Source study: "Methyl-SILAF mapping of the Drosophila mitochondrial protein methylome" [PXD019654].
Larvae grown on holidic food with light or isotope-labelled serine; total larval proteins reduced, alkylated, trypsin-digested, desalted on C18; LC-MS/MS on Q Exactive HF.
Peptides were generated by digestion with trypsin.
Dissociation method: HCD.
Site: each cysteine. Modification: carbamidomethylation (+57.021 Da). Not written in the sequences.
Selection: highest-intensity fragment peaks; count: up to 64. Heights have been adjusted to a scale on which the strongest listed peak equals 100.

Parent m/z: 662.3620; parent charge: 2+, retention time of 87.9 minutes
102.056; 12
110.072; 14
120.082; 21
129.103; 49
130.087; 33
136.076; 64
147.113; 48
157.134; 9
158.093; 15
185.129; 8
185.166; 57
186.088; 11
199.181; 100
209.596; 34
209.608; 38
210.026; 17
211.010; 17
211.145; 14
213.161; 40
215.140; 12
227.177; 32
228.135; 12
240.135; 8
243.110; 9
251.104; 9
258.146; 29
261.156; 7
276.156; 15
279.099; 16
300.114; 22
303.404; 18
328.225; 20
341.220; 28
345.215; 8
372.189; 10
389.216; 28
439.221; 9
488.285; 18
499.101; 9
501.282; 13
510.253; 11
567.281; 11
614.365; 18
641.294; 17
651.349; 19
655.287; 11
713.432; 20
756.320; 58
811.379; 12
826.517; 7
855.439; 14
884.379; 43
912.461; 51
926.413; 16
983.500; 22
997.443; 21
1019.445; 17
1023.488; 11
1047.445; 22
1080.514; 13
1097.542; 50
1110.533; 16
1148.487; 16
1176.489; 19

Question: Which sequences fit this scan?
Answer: IINAGGFYVNQK
Assignment confidence: confident

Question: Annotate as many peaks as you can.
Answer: 199.181 a2, 136.076 immonium Y, 912.461 y8, 1097.542 y10, 129.103 y1-H2O, 147.113 y1, 130.087 y1-NH3, 227.177 b2, 258.146 y2-NH3, 389.216 y3, 341.220 b3, 983.500 y9, 120.082 immonium F, 651.349 y5, 488.285 y4, 158.093 internal NA-CO, 855.439 y7, 1080.514 y10-NH3, 228.135 internal IN, 186.088 internal NA, 372.189 y3-NH3, 243.110 internal NQ

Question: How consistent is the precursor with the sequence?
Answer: The theoretical value, m/z 662.3564, yields a relative error of +8.4 ppm.

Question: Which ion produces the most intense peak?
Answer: m/z 199.181 is identified as a2, representing the first 2 residues (II), charge 1+, minus CO.

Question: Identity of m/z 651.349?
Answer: m/z 651.349 is due to y5, that is, the last 5 residues (YVNQK), charge 1+.

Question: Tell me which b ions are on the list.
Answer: b2 and b3.